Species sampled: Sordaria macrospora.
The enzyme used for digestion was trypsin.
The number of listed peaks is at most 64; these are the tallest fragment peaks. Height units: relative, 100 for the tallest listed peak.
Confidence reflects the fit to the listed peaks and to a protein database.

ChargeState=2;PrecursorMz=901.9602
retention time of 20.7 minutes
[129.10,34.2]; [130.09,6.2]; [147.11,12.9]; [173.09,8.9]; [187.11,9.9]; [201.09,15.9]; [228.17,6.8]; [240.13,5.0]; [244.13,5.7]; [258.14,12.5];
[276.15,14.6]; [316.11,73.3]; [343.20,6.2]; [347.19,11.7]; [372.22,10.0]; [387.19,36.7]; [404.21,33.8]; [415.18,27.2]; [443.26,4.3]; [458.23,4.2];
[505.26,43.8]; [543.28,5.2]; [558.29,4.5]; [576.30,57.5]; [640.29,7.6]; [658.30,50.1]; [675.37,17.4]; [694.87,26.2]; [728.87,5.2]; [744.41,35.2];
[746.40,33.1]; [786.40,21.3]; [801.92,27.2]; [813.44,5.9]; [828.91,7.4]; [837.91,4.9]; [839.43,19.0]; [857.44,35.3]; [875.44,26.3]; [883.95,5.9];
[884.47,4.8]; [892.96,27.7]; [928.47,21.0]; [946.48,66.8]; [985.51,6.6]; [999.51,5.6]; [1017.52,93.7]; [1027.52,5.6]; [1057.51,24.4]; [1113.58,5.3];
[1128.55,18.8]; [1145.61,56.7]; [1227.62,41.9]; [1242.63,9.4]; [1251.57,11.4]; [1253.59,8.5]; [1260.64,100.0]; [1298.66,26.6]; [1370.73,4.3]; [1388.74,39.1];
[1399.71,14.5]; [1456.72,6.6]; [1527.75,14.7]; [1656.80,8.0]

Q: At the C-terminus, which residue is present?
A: Lysine, symbol K.

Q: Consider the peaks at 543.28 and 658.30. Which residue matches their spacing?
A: The difference is 115.02, which corresponds to aspartate (D), residue mass 115.03.

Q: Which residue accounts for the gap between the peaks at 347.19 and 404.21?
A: With a residue mass of 57.02, glycine (G) matches the gap of 57.02.

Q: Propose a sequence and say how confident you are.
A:
  AEDVKDKAAEAVATGAEK: 0.99

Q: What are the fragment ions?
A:
147.11: y1
276.15: y2
347.19: y3
404.21: y4
505.26: y5
576.30: y6
675.37: y7
746.40: y8
875.44: y9
946.48: y10
1017.52: y11
1145.61: y12
1260.64: y13
1388.74: y14
694.87: y14++
744.41: y15++
801.92: y16++
201.09: b2
316.11: b3
415.18: b4
543.28: b5
658.30: b6
786.40: b7
857.44: b8
928.47: b9
1057.51: b10
1128.55: b11
1227.62: b12
1298.66: b13
1399.71: b14
1456.72: b15
728.87: b15++
1527.75: b16
1656.80: b17
828.91: b17++
129.10: y1-H2O
130.09: y1-NH3
258.14: y2-H2O
387.19: y4-NH3
558.29: y6-H2O
999.51: y11-H2O
1242.63: y13-H2O
1370.73: y14-H2O
640.29: b6-H2O
839.43: b8-H2O
173.09: a2
892.96: precursor-H2O++
228.17: int. VK
244.13: int. KD
343.20: int. DVK
372.22: int. KDK
443.26: int. KDKA
458.23: int. DVKD

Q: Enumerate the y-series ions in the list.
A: y1, y2, y3, y4, y5, y6, y7, y8, y9, y10, y11, y12, y13, y14, y15 and y16.

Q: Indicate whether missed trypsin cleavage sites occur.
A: 2; cleavage was missed after K5 and K7.